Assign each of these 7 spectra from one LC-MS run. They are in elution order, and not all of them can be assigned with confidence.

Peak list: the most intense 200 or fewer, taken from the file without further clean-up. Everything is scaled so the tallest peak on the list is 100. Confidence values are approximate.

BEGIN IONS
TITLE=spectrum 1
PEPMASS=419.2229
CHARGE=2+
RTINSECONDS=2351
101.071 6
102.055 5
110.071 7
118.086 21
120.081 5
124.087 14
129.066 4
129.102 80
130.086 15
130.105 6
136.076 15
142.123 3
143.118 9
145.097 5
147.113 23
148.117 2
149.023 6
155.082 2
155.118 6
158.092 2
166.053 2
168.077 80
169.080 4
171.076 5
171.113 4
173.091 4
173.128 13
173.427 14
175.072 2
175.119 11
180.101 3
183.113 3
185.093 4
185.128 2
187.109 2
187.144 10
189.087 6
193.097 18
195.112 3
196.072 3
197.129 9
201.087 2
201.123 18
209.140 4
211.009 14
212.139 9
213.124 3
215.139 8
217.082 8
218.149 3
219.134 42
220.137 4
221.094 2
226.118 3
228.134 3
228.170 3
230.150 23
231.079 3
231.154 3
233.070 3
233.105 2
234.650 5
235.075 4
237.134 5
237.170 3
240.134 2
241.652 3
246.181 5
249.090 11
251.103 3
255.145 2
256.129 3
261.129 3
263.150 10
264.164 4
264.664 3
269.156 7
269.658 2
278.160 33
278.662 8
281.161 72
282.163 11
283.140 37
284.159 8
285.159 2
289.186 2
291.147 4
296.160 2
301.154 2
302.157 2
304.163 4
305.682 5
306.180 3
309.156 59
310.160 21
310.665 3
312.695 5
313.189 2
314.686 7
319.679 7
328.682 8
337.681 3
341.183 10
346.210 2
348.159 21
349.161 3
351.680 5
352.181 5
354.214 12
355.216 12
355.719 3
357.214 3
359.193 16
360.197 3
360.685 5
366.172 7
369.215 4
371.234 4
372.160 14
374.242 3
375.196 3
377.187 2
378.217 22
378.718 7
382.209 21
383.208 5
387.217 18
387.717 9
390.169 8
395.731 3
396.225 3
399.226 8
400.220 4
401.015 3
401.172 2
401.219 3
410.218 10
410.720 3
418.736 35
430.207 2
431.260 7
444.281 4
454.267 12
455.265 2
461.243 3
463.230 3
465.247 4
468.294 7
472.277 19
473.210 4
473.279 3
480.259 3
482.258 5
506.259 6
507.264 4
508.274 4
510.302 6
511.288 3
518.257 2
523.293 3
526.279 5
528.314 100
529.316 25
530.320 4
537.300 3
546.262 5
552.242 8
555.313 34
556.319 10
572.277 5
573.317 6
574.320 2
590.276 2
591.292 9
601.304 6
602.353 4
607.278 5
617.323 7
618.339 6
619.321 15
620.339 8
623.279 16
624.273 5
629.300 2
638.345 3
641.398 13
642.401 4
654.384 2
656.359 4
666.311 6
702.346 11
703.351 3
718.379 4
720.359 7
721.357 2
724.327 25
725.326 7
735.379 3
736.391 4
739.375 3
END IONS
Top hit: TKEIM(+15.99)TV (firm, 99%)
Fragment matches: 219.134 -> y2, 555.313 -> b5-CH4SO, 230.150 -> b2, 348.159 -> y3-H2O, 118.086 -> y1, 472.277 -> b4, 201.123 -> y2-H2O, 359.193 -> b3, 454.267 -> b4-H2O, 702.346 -> b6-H2O, 556.319 -> b5-CH4SO isotope, 410.218 -> precursor-H2O++, 341.183 -> b3-H2O, 212.139 -> b2-H2O, 720.359 -> b6, 366.172 -> y3, 601.304 -> b5-H2O, 102.055 -> immonium E, 360.685 -> b6++, 351.680 -> b6-H2O++, 220.137 -> y2 isotope, 718.379 -> y6-H2O, 736.391 -> y6, 656.359 -> b6-CH4SO, 444.281 -> a4, 461.243 -> y4-H2O, 473.279 -> b4 isotope, 410.720 -> precursor-H2O++ isotope, 213.124 -> b2-NH3, 231.154 -> b2 isotope, 703.351 -> b6-H2O isotope, 349.161 -> y3-H2O isotope, 360.197 -> b3 isotope, 721.357 -> b6 isotope, 301.154 -> b5-H2O++

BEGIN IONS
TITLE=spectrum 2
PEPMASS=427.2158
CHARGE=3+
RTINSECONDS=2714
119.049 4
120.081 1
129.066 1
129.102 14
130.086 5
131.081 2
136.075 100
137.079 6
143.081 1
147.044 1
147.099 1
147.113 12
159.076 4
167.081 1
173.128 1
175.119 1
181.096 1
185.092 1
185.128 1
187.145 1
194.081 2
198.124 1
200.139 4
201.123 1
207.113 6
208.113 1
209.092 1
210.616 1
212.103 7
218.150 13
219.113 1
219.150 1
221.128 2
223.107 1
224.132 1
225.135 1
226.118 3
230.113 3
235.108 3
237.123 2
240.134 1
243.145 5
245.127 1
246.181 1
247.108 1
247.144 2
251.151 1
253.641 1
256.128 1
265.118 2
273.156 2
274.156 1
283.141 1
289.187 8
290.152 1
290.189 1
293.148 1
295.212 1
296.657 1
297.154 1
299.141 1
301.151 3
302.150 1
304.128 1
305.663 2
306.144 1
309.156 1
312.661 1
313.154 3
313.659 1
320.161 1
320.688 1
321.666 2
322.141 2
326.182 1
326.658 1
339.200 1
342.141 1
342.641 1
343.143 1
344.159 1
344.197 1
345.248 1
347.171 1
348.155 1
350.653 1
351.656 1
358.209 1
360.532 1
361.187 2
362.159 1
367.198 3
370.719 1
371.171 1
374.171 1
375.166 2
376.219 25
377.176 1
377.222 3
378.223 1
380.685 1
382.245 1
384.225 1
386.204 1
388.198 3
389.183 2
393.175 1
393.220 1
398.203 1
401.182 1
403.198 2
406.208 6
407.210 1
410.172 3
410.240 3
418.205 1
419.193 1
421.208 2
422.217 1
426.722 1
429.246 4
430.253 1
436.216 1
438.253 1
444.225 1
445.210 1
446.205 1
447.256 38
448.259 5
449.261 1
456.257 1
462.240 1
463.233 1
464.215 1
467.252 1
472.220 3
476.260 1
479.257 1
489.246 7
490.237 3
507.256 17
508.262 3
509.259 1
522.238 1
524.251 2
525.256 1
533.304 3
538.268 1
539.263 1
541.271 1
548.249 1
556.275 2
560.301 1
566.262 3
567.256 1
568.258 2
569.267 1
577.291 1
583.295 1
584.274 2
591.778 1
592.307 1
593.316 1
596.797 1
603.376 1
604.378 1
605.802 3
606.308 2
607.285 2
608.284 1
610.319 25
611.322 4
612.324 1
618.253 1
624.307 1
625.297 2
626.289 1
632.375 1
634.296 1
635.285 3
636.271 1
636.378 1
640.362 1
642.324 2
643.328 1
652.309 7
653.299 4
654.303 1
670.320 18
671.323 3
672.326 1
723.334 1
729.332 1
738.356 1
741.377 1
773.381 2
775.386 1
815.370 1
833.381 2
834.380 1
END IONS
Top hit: NKYTYYASAAK (firm, 99%)
Fragment matches: 136.075 -> immonium Y, 447.256 -> y5, 610.319 -> y6, 376.219 -> y4, 670.320 -> b5, 507.256 -> b4, 129.102 -> y1-H2O, 218.150 -> y2, 147.113 -> y1, 289.187 -> y3, 212.103 -> ASA-H2O internal, 652.309 -> b5-H2O, 489.246 -> b4-H2O, 406.208 -> b3, 207.113 -> YA-CO internal, 137.079 -> immonium Y isotope, 243.145 -> b2, 448.259 -> y5 isotope, 130.086 -> y1-NH3, 611.322 -> y6 isotope, 429.246 -> y5-H2O, 200.139 -> y2-H2O, 653.299 -> b5-NH3, 159.076 -> AS internal, 671.323 -> b5 isotope, 226.118 -> b2-NH3, 388.198 -> b3-H2O, 301.151 -> ASAA internal, 230.113 -> ASA internal, 235.108 -> YA internal, 508.262 -> b4 isotope, 377.222 -> y4 isotope, 421.208 -> precursor-H2O+++, 833.381 -> b6, 389.183 -> b3-NH3, 556.275 -> KYTY internal, 237.123 -> YT-CO internal, 305.663 -> y6++, 131.081 -> AS-CO internal, 265.118 -> YT internal, 642.324 -> a5, 773.381 -> y7, 322.141 -> YAS internal, 247.108 -> YT-H2O internal, 449.261 -> y5 2nd isotope, 672.326 -> b5 2nd isotope, 612.324 -> y6 2nd isotope, 592.307 -> y6-H2O, 358.209 -> y4-H2O, 219.150 -> y2 isotope, 393.175 -> YASA internal, 245.127 -> b4-H2O++, 815.370 -> b6-H2O, 407.210 -> b3 isotope, 304.128 -> YAS-H2O internal, 290.189 -> y3 isotope, 378.223 -> y4 2nd isotope, 654.303 -> b5-NH3 isotope, 201.123 -> y2-NH3, 326.658 -> b5-H2O++, 224.132 -> y5++, 583.295 -> y10++, 479.257 -> a4, 593.316 -> y6-H2O isotope, 143.081 -> AA internal, 296.657 -> y6-H2O++, 834.380 -> b6 isotope, 643.328 -> a5 isotope, 430.253 -> y5-H2O isotope

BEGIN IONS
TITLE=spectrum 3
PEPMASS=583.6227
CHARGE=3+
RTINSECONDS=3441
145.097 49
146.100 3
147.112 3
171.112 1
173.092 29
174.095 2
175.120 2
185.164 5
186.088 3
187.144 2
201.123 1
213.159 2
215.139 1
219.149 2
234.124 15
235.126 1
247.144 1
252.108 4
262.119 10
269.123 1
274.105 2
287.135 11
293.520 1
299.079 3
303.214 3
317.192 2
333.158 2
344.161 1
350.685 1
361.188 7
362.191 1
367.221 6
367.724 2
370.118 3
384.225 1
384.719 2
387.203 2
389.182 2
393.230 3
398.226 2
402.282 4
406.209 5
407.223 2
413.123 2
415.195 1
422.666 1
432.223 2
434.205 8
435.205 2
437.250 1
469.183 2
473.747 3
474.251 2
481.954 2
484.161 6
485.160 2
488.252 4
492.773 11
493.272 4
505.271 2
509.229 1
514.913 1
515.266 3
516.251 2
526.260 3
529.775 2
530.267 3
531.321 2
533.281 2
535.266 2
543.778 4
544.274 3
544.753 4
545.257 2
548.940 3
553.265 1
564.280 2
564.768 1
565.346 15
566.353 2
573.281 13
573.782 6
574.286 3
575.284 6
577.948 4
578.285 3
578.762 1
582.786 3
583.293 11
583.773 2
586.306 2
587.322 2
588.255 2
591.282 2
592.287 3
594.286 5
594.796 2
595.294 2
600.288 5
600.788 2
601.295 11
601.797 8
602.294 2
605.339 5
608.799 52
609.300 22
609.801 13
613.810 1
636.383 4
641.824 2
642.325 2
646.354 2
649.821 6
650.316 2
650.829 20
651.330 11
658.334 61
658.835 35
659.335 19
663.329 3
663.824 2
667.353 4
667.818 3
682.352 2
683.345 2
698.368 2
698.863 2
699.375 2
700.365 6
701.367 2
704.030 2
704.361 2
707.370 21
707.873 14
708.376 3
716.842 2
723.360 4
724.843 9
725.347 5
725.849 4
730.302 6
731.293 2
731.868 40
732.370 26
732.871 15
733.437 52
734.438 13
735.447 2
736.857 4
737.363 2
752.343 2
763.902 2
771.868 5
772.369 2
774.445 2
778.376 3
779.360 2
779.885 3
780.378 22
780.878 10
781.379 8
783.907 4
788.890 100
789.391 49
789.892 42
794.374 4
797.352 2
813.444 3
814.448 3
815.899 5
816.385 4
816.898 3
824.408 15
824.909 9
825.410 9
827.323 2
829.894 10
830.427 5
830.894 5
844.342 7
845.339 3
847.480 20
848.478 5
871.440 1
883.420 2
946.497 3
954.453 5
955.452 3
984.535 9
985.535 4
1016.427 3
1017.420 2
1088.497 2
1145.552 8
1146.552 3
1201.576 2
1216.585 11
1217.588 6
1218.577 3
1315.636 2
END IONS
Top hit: TANFVAC[+58.0055]HNPAYVRK (good, 90%)
Fragment matches: 788.890 -> y13++, 658.334 -> y11++, 733.437 -> y6, 608.799 -> y10++, 145.097 -> a2, 789.391 -> y13++ isotope, 789.892 -> y13++ 2nd isotope, 731.868 -> y12++, 658.835 -> y11++ isotope, 173.092 -> b2, 732.370 -> y12++ isotope, 609.300 -> y10++ isotope, 780.378 -> y13-NH3++, 847.480 -> y7, 659.335 -> y11++ 2nd isotope, 234.124 -> NF-CO internal, 824.408 -> y14++, 565.346 -> y4, 732.871 -> y12++ 2nd isotope, 734.438 -> y6 isotope, 609.801 -> y10++ 2nd isotope, 573.281 -> y9++, 492.773 -> y8++, 287.135 -> b3, 1216.585 -> y10, 262.119 -> NF internal, 780.878 -> y13-NH3++ isotope, 824.909 -> y14++ isotope, 825.410 -> y14++ 2nd isotope, 984.535 -> y8, 1145.552 -> y9, 434.205 -> b4, 781.379 -> y13-NH3++ 2nd isotope, 361.188 -> NFV internal, 484.161 -> AC[+58.0055]HN internal, 573.782 -> y9++ isotope, 1217.588 -> y10 isotope, 367.221 -> y6++, 649.821 -> y11-NH3++, 815.899 -> y14-NH3++, 848.478 -> y7 isotope, 406.209 -> a4, 600.288 -> y10-NH3++, 493.272 -> y8++ isotope, 723.360 -> y12-NH3++, 985.535 -> y8 isotope, 402.282 -> y3, 636.383 -> y5, 577.948 -> precursor-NH3+++, 252.108 -> HN internal, 574.286 -> y9++ 2nd isotope, 526.260 -> y13+++, 370.118 -> AC[+58.0055]H internal, 578.285 -> precursor-NH3+++ isotope, 515.266 -> b5-H2O, 303.214 -> y2, 146.100 -> a2 isotope, 1016.427 -> b9, 1146.552 -> y9 isotope, 147.112 -> y1, 299.079 -> C[+58.0055]H internal, 186.088 -> AN internal, 432.223 -> ANFV internal, 219.149 -> FV-CO internal, 735.447 -> y6 2nd isotope, 174.095 -> b2 isotope, 367.724 -> y6++ isotope, 566.353 -> y4 isotope, 333.158 -> ANF internal, 600.788 -> y10-NH3++ isotope, 516.251 -> b5-NH3, 435.205 -> b4 isotope, 485.160 -> AC[+58.0055]HN internal isotope, 413.123 -> C[+58.0055]HN internal, 564.768 -> y9-NH3++, 247.144 -> FV internal, 235.126 -> NF-CO internal isotope, 171.112 -> VA internal, 269.123 -> b3-H2O, 362.191 -> NFV internal isotope

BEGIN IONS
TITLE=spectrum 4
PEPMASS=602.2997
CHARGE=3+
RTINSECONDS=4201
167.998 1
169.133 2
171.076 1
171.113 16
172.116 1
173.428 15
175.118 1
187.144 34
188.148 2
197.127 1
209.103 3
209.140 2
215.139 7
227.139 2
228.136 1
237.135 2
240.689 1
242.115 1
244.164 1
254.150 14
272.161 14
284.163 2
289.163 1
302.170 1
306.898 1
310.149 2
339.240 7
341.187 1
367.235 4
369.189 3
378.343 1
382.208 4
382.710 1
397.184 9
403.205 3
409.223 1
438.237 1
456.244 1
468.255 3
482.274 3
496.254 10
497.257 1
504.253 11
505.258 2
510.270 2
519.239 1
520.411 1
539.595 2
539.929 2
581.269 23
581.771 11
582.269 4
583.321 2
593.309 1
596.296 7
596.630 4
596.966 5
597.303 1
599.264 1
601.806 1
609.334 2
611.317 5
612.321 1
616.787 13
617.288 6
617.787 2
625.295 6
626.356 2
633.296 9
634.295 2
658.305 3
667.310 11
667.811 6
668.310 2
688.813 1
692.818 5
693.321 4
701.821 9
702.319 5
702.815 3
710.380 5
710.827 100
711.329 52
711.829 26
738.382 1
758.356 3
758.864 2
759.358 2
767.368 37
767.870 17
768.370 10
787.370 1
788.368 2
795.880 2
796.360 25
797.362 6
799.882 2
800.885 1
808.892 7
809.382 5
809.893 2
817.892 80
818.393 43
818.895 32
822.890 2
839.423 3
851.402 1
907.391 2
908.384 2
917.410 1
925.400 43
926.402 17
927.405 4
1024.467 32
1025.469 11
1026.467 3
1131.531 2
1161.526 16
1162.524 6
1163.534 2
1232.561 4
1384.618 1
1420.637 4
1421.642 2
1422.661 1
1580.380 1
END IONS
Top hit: GITISTAHVEYETNNR (firm, 99%)
Fragment matches: 710.827 -> y12++, 817.892 -> y14++, 711.329 -> y12++ isotope, 818.393 -> y14++ isotope, 925.400 -> y7, 767.368 -> y13++, 187.144 -> IT-CO internal, 818.895 -> y14++ 2nd isotope, 1024.467 -> y8, 711.829 -> y12++ 2nd isotope, 796.360 -> y6, 581.269 -> y9++, 767.870 -> y13++ isotope, 926.402 -> y7 isotope, 171.113 -> b2, 1161.526 -> y9, 254.150 -> b3-H2O, 272.161 -> b3, 616.787 -> y10++, 667.310 -> y11++, 504.253 -> y4, 1025.469 -> y8 isotope, 581.771 -> y9++ isotope, 768.370 -> y13++ 2nd isotope, 701.821 -> y12-H2O++, 397.184 -> STAH internal, 633.296 -> y5, 596.296 -> precursor-H2O+++, 215.139 -> IT internal, 808.892 -> y14-H2O++, 797.362 -> y6 isotope, 617.288 -> y10++ isotope, 667.811 -> y11++ isotope, 1162.524 -> y9 isotope, 809.382 -> y14-NH3++, 596.966 -> precursor-H2O+++ 2nd isotope, 702.319 -> y12-H2O++ isotope, 1232.561 -> y10, 596.630 -> precursor-H2O+++ isotope, 1420.637 -> y12, 927.405 -> y7 2nd isotope, 367.235 -> b4-H2O, 382.208 -> b8-H2O++, 582.269 -> y9++ 2nd isotope, 403.205 -> y3, 758.356 -> y13-H2O++, 1026.467 -> y8 2nd isotope, 658.305 -> y11-H2O++, 209.103 -> AH internal, 702.815 -> y12-H2O++ 2nd isotope, 634.295 -> y5 isotope, 310.149 -> TAH internal, 758.864 -> y13-H2O++ isotope, 907.391 -> y7-H2O, 668.310 -> y11++ 2nd isotope, 505.258 -> y4 isotope, 209.140 -> HV-CO internal, 284.163 -> TIS-H2O internal, 626.356 -> b7-H2O, 188.148 -> IT-CO internal isotope, 617.787 -> y10++ 2nd isotope, 1163.534 -> y9 2nd isotope, 237.135 -> HV internal, 1421.642 -> y12 isotope, 289.163 -> y2, 302.170 -> TIS internal, 382.710 -> b8-H2O++ isotope, 597.303 -> precursor-H2O+++ 3rd isotope, 244.164 -> a3, 197.127 -> IT-H2O internal, 175.118 -> y1, 172.116 -> b2 isotope

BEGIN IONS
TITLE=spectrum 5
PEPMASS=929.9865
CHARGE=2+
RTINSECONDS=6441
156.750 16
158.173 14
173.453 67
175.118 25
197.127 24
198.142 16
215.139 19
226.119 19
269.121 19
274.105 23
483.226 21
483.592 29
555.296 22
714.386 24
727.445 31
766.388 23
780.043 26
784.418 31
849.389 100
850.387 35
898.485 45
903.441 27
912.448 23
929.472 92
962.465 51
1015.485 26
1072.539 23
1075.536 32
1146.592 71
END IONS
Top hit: EALASQIAIIGENM(+15.99)NIR (good, 90%)
Fragment matches: 849.389 -> y7, 1146.592 -> y10, 962.465 -> y8, 850.387 -> y7 isotope, 1075.536 -> y9, 784.418 -> b8, 175.118 -> y1

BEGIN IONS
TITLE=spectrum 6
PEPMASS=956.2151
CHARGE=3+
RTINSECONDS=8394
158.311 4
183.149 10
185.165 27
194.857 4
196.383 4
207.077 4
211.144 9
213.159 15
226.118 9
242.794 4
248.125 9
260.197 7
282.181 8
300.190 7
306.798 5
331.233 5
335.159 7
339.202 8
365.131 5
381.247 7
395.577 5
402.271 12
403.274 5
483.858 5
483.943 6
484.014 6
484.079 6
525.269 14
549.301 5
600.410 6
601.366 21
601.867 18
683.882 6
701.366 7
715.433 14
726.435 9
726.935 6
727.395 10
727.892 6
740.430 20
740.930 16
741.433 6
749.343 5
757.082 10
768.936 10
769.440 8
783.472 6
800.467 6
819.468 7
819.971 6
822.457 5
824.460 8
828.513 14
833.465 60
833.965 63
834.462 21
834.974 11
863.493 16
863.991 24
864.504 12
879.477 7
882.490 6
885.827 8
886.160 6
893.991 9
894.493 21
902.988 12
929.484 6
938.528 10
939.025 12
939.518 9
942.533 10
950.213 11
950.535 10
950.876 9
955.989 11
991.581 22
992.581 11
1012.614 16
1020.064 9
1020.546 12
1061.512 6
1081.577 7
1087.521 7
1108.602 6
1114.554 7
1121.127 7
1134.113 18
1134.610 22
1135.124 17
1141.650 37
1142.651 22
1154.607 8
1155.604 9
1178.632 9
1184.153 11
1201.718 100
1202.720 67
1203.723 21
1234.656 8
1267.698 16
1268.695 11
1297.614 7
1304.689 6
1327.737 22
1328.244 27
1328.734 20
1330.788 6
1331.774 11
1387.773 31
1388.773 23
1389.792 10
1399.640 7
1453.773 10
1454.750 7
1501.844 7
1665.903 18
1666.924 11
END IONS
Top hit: VISVLDRTKEPGALGEPLYLDVVAALK (firm, 99%)
Fragment matches: 1201.718 -> y11, 1202.720 -> y11 isotope, 833.965 -> b16++ isotope, 833.465 -> b16++, 1141.650 -> b10, 1387.773 -> y13, 185.165 -> a2, 1328.244 -> y25++ isotope, 863.991 -> y17++ isotope, 1388.773 -> y13 isotope, 1327.737 -> y25++, 1134.610 -> b21++ isotope, 1142.651 -> b10 isotope, 991.581 -> y9, 1203.723 -> y11 2nd isotope, 834.462 -> b16++ 2nd isotope, 601.366 -> y11++, 740.430 -> b14++, 1328.734 -> y25++ 2nd isotope, 601.867 -> y11++ isotope, 1134.113 -> b21++, 1665.903 -> b16, 1012.614 -> b9, 863.493 -> y17++, 740.930 -> b14++ isotope, 213.159 -> b2, 828.513 -> y8, 715.433 -> y7, 525.269 -> PGALGE internal, 402.271 -> y4, 939.025 -> b18++ isotope, 950.213 -> precursor-H2O+++, 992.581 -> y9 isotope, 950.535 -> precursor-NH3+++, 768.936 -> b15++, 183.149 -> PL-CO internal, 938.528 -> b18++, 226.118 -> PGA internal, 211.144 -> PL internal, 1020.064 -> b19++, 950.876 -> precursor-NH3+++ isotope, 769.440 -> b15++ isotope, 339.202 -> PGAL internal, 824.460 -> b16-H2O++, 282.181 -> b3-H2O, 300.190 -> b3, 381.247 -> b4-H2O, 260.197 -> y2, 741.433 -> b14++ 2nd isotope, 783.472 -> b7, 683.882 -> b13++, 600.410 -> y6, 403.274 -> y4 isotope, 331.233 -> y3

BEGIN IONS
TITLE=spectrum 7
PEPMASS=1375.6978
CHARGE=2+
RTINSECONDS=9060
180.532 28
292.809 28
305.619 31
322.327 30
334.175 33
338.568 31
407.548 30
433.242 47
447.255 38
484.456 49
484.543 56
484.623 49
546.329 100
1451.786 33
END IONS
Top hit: IGYLVIPDELTDSEEVFNAATIANR (tentative, 60%); alternatively something unlisted (tentative, 40%)
Fragment matches: 546.329 -> b5, 433.242 -> GYLV internal, 447.255 -> b4, 334.175 -> b3

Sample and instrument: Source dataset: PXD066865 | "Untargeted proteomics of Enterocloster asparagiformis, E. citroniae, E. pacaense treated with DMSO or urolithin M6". Experimental condition: material: cell lysate; treatment: vehicle (DMSO); time: 4 h. Protease for the digest: trypsin. The peptides were measured on Orbitrap Fusion.